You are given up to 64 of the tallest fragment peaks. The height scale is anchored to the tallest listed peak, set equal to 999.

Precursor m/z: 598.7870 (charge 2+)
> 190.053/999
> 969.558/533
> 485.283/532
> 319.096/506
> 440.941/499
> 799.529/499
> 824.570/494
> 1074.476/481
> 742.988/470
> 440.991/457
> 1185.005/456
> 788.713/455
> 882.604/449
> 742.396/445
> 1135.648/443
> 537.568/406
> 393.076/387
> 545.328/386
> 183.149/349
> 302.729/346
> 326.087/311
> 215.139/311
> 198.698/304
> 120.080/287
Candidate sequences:
1. [+42.0106]-M[+15.9949]EFWGIEVK, 0.90
PTMs: acetylation on the N-terminus and oxidation on M1
Elemental formula: C56H81N11O16S
Precursor error: +0.9 ppm
Explained intensity: 20%
Bond coverage: 3 of 8
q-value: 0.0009
Fragment assignments: 120.080 [immonium F], 190.053 [b(1)], 319.096 [b(2)], 545.328 [y(5)]

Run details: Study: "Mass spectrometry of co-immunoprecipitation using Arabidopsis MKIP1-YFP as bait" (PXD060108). The sample material stems from Arabidopsis thaliana. Recorded for this sample: strain: Col-0; extract: anti-YFP co-immunoprecipitate. The proteins had been digested by trypsin. Run on Q Exactive. Fragments with a clear isotope pattern were recalculated as singly charged ions.